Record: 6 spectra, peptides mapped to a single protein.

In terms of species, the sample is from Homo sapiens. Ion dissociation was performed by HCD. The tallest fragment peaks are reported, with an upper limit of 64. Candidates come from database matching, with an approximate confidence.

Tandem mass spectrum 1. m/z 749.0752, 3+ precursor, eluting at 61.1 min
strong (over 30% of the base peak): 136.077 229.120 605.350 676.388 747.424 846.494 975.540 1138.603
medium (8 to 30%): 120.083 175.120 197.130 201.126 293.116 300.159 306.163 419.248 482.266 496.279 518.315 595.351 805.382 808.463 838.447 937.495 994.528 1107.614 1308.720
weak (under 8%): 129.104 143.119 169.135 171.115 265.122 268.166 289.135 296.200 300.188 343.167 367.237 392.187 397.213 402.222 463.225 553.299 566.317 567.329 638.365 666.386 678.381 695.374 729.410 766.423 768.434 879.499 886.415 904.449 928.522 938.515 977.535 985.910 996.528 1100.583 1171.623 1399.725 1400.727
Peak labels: 175.120: y1 +R, 306.163: y2 +M, 419.248: y3 +I, 518.315: y4 +V, 605.350: y5 +S, 676.388: y6 +A, 747.424: y7 +A, 846.494: y8 +V, 975.540: y9 +E, 1138.603: y10 +Y, 1308.720: y12 +GL, 229.120: b2 +VE, 300.159: b3 +A, 397.213: b4 +P, 496.279: b5 +V, 595.351: b6 +V, 666.386: b7 +A, 838.447: b9 +DG, 994.528: b11 +VG, 1107.614: b12 +L, 1399.725: b14 +YE, 289.135: y2-NH3, 402.222: y3-NH3, 729.410: y7-H2O, 201.126: a2, 143.119: internal VA-CO, 169.135: internal PV-CO, 171.115: internal VA, 197.130: internal PV, 265.122: internal YE-CO, 268.166: internal APV, 293.116: internal YE, 296.200: internal PVV, 343.167: internal VADG, 367.237: internal APVV, 392.187: internal YEV, 463.225: internal GLYE, 482.266: internal PVVAD, 136.077: imm(Y), 1400.727: b14 13C
Assignment: VEAPVVADGVGLYEVAASVIMR
Assignment confidence: firm
Lower-ranked matches: n/a

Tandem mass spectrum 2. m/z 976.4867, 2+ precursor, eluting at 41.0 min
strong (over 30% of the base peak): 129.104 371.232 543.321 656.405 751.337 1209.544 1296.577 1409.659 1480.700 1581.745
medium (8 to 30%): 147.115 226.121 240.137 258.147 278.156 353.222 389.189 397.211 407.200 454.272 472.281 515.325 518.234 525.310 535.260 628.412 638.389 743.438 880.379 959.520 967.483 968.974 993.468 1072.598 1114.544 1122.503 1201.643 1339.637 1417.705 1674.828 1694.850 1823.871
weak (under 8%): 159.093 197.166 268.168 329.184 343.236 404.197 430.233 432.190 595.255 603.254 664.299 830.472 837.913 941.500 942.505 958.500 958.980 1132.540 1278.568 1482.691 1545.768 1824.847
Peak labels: 147.115: y1 +K, 278.156: y2 +M, 407.200: y3 +E, 535.260: y4 +Q, 664.299: y5 +E, 751.337: y6 +S, 880.379: y7 +E, 993.468: y8 +I, 1122.503: y9 +E, 1209.544: y10 +S, 1296.577: y11 +S, 1409.659: y12 +L, 1480.700: y13 +A, 1581.745: y14 +T, 1694.850: y15 +I, 1823.871: y16 +E, 258.147: b2 +KE, 371.232: b3 +I, 472.281: b4 +T, 543.321: b5 +A, 656.405: b6 +L, 743.438: b7 +S, 830.472: b8 +S, 959.520: b9 +E, 1072.598: b10 +I, 1201.643: b11 +E, 1417.705: b13 +SE, 1545.768: b14 +Q, 1674.828: b15 +E, 837.913: b15^2, 129.104: y1-H2O, 389.189: y3-H2O, 518.234: y4-NH3, 1278.568: y11-H2O, 240.137: b2-H2O, 353.222: b3-H2O, 454.272: b4-H2O, 525.310: b5-H2O, 638.389: b6-H2O, 941.500: b9-H2O, 343.236: a3, 515.325: a5, 628.412: a6, 967.483: precursor-H2O^2, 942.505: b9-H2O 13C
Assignment: KEITALSSEIESEQEMK
Assignment confidence: firm
Lower-ranked matches: n/a

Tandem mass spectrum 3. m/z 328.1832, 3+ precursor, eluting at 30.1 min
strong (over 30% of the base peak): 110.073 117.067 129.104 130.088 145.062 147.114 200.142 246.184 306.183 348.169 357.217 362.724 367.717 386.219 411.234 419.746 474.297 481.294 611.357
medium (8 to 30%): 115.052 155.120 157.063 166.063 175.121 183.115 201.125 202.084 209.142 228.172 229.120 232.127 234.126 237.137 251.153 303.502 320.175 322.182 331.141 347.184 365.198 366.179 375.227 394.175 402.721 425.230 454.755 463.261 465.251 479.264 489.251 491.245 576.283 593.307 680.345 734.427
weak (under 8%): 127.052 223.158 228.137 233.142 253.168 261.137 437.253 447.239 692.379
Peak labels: 147.114: y1 +K, 246.184: y2 +V, 375.227: y3 +E, 474.297: y4 +V, 611.357: y5 +H, 306.183: y5^2, 362.724: y6^2 +L, 419.746: y7^2 +N, 463.261: y8^2 +S, 145.062: b2 +GS, 129.104: y1-H2O, 130.088: y1-NH3, 228.172: y2-H2O, 357.217: y3-H2O, 411.234: y7-NH3^2, 454.755: y8-NH3^2, 127.052: b2-H2O, 491.245: b5-H2O, 117.067: a2, 322.182: precursor-H2O^3, 200.142: internal NL-CO, 201.125: internal VE-CO, 202.084: internal SN, 209.142: internal HV-CO, 223.158: internal LH-CO, 228.137: internal NL, 229.120: internal VE, 237.137: internal HV, 251.153: internal LH, 348.169: internal HVE-H2O, 365.198: internal NLH, 366.179: internal HVE, 465.251: internal HVEV, 479.264: internal LHVE, 110.073: imm(H)
Assignment: GSNLHVEVK
Assignment confidence: firm
Lower-ranked matches: n/a

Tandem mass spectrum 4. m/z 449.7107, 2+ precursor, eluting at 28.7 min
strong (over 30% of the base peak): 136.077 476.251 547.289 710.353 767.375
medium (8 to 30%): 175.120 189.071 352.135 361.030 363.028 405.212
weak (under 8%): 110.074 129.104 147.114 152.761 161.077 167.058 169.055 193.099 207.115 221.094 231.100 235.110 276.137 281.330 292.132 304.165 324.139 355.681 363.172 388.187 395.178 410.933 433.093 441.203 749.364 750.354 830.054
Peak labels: 175.120: y1 +R, 304.165: y2 +E, 405.212: y3 +T, 476.251: y4 +A, 547.289: y5 +A, 710.353: y6 +Y, 355.681: y6^2, 767.375: y7 +G, 189.071: b2 +MG, 352.135: b3 +Y, 388.187: y3-NH3, 749.364: y7-H2O, 750.354: y7-NH3, 161.077: a2, 324.139: a3, 441.203: precursor-NH3^2, 193.099: internal GY-CO, 207.115: internal YA-CO, 221.094: internal GY, 231.100: internal TE, 235.110: internal YA, 292.132: internal GYA, 363.172: internal GYAA, 136.077: imm(Y)
Assignment: MGYAATER
Assignment confidence: firm
Lower-ranked matches: n/a

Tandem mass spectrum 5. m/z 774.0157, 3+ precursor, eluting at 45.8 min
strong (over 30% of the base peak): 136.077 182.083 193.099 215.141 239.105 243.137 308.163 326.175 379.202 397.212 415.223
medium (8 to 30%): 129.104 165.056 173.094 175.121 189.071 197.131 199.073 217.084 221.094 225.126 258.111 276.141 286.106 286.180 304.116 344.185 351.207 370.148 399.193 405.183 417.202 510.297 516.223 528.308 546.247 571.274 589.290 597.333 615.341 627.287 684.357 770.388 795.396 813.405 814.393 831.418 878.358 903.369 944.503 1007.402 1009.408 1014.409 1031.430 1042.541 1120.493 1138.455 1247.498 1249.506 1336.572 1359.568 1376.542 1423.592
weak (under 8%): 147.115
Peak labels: 182.083: y1 +Y, 239.105: y2 +G, 370.148: y3 +M, 627.287: y5 +KE, 903.369: y7 +EM[+15.9949], 1031.430: y8 +Q, 516.223: y8^2, 1247.498: y10 +SE, 1376.542: y11 +E, 243.137: b2 +EI, 344.185: b3 +T, 415.223: b4 +A, 528.308: b5 +L, 615.341: b6 +S, 831.418: b8 +SE, 944.503: b9 +I, 221.094: y2-H2O, 1014.409: y8-NH3, 225.126: b2-H2O, 326.175: b3-H2O, 397.212: b4-H2O, 510.297: b5-H2O, 597.333: b6-H2O, 684.357: b7-H2O, 813.405: b8-H2O, 215.141: a2, 173.094: internal TA, 189.071: internal MG, 199.073: internal SE-H2O, 217.084: internal SE, 258.111: internal EQ, 276.141: internal M[+15.9949]K, 286.106: internal SSE-H2O, 286.180: internal ITA, 304.116: internal SSE, 405.183: internal EM[+15.9949]K, 417.202: internal LSSE, 136.077: imm(Y)
Assignment: EITALSSEIESEQEM[+15.9949]KEMGY
Assignment confidence: firm
Lower-ranked matches: n/a

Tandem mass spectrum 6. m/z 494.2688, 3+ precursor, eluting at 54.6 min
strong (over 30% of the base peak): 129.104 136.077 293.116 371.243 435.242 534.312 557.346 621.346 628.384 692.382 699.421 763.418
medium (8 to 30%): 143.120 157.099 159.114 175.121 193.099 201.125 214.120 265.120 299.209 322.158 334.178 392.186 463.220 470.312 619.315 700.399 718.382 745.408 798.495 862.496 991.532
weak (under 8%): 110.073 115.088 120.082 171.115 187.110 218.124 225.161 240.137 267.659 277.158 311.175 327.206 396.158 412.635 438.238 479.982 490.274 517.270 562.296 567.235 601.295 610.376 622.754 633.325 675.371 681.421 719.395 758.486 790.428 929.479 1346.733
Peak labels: 175.121: y1 +R, 322.158: y2 +M[+15.9949], 435.242: y3 +I, 218.124: y3^2, 534.312: y4 +V, 267.659: y4^2, 621.346: y5 +S, 311.175: y5^2, 692.382: y6 +A, 763.418: y7 +A, 862.496: y8 +V, 991.532: y9 +E, 157.099: b2 +GV, 214.120: b3 +G, 327.206: b4 +L, 490.274: b5 +Y, 619.315: b6 +E, 718.382: b7 +V, 371.243: y3-CH4SO, 470.312: y4-CH4SO, 557.346: y5-CH4SO, 628.384: y6-CH4SO, 699.421: y7-CH4SO, 745.408: y7-H2O, 798.495: y8-CH4SO, 929.479: b10-H2O, 129.104: a2, 299.209: a4, 143.120: internal GL-CO, 159.114: internal SV-CO, 171.115: internal GL, 187.110: internal SV, 265.120: internal YE-CO, 277.158: internal LY, 293.116: internal YE, 334.178: internal GLY, 392.186: internal YEV, 463.220: internal GLYE, 136.077: imm(Y)
Assignment: GVGLYEVAASVIM[+15.9949]R
Assignment confidence: firm
Lower-ranked matches: n/a

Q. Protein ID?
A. Butyrophilin subfamily 3 member A2 (BTN3A2, P78410).

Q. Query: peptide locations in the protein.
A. GSNLHVEVK (147-155), VEAPVVADGVGLYEVAASVIMR (190-211), GVGLYEVAASVIMR (198-211), KEITALSSEIESEQEMK (275-291), EITALSSEIESEQEMKEMGY (276-295), MGYAATER (293-300).

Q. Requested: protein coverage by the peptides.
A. 17%, that is 57 of 334 residues.